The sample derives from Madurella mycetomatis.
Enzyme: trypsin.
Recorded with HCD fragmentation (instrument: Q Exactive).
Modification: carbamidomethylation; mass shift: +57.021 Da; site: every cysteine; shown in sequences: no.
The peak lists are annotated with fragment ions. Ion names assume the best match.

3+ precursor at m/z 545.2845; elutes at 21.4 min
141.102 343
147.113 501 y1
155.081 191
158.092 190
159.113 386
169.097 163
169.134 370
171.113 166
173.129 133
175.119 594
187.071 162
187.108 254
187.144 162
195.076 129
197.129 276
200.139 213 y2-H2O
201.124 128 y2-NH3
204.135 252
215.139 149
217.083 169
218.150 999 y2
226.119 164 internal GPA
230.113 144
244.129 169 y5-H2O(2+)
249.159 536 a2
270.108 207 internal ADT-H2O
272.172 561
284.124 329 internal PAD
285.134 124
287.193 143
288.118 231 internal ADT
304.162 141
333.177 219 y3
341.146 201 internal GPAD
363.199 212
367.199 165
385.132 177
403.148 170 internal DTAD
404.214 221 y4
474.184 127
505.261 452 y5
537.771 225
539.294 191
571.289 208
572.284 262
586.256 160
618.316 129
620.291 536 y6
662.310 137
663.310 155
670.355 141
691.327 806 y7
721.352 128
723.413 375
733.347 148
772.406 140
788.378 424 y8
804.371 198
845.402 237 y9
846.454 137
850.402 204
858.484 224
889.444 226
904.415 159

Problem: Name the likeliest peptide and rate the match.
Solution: YLKPVSTGPADTADAK - confident

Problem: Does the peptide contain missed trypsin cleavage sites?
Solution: Zero.

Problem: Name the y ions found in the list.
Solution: y1, y2, y3, y4, y5, y6, y7, y8 and y9.

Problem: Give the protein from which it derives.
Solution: Bifunctional dethiobiotin synthetase/7,8-diamino-pelargonic acid aminotransferase, mitochondrial (MMYC01_204717, A0A175W7V9), residues 50 to 65.